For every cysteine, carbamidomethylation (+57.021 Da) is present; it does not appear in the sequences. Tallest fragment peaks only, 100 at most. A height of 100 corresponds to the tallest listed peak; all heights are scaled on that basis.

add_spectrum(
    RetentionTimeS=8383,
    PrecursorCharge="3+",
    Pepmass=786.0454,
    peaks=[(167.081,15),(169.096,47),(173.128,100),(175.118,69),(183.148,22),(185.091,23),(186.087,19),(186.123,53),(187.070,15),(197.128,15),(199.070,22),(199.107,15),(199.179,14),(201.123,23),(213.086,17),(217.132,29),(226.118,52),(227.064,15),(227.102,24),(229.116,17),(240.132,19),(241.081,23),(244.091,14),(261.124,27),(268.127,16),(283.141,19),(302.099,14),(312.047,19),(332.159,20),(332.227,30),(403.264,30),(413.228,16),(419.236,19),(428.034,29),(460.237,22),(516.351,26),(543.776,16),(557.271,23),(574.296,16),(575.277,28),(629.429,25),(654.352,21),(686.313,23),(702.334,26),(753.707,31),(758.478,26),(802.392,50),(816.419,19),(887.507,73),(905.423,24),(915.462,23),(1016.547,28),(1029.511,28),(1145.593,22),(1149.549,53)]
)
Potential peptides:
  SLKESEQLS(+79.97)EEEEEILAGKK - firm, 98%
Mods: phosphorylation on S9; Error: +2.1 ppm; Share of listed intensity explained: 35%; Stretches of unproven order: S1-L2, K3-Q7, S9-E10, G18-K20
Identified fragments:
* 332.227 = y3
* 403.264 = y4
* 516.351 = y5
* 629.429 = y6
* 758.478 = y7
* 887.507 = y8
* 1016.547 = y9
* 1145.593 = y10
* 201.123 = b2
* 802.392 = b7
* 915.462 = b8
* 1029.511 = y18-H3PO4 2+
* 557.271 = b10-H3PO4 2+
* 686.313 = b12-H3PO4 2+
* 173.128 = a2

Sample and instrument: The study's record names Macaca mulatta and Rattus norvegicus. The sample: material: dorsolateral prefrontal cortex; time: 15.5 years of age; age group: young; extract: heat-stable fraction, TiO2 phosphopeptide enrichment. Proteolytic enzyme: trypsin. The peptides were measured on Q Exactive.